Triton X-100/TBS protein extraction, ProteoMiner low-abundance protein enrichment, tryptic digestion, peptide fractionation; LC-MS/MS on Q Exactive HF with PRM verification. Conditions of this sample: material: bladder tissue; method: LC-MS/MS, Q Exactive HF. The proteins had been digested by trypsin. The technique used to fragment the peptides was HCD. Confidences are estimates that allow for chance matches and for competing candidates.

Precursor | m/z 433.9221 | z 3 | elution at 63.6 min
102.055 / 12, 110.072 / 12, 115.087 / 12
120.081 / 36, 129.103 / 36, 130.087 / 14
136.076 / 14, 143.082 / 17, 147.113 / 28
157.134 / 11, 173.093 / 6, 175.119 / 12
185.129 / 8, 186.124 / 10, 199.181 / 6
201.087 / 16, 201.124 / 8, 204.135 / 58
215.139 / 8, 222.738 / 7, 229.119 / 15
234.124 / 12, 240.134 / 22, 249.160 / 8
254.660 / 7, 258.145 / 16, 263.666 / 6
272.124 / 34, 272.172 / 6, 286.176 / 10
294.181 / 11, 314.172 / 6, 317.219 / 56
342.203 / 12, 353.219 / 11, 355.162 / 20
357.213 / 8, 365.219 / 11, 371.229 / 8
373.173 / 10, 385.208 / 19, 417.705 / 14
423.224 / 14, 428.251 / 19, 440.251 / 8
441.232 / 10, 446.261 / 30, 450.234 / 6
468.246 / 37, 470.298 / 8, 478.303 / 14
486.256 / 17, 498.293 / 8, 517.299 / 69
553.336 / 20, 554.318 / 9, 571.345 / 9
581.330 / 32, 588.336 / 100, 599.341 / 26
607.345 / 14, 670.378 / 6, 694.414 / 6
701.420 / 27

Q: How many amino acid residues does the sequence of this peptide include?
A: A total of 12 residues.

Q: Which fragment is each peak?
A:
- 147.113: y(1)
- 204.135: y(2)
- 317.219: y(3)
- 446.261: y(4)
- 517.299: y(5)
- 588.336: y(6)
- 701.420: y(7)
- 258.145: b(2)
- 373.173: b(3)
- 486.256: b(4)
- 599.341: b(5)
- 129.103: y(1)-18
- 130.087: y(1)-17
- 186.124: y(2)-18
- 240.134: b(2)-18
- 355.162: b(3)-18
- 468.246: b(4)-18
- 581.330: b(5)-18
- 694.414: b(6)-18
- 102.055: a(1)
- 571.345: a(5)
- 428.251: parent-17^3
- 115.087: internal AA-28
- 143.082: internal AA
- 157.134: internal LA-28
- 173.093: internal AE-28
- 185.129: internal LA
- 201.087: internal AE
- 201.124: internal DL-28
- 229.119: internal DL
- 272.124: internal AAE
- 314.172: internal AEL
- 342.203: internal DLL
- 357.213: internal KDL
- 385.208: internal LAAE
- 470.298: internal KDLL

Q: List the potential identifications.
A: EKDLLLAAELGK
Posterior probability: 99%
Next best: -

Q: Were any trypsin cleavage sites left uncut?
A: Yes: after K2 (1 in all).

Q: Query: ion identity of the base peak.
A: m/z 588.336 is labelled y(6), which refers to the last 6 residues (AAELGK), charge 1+.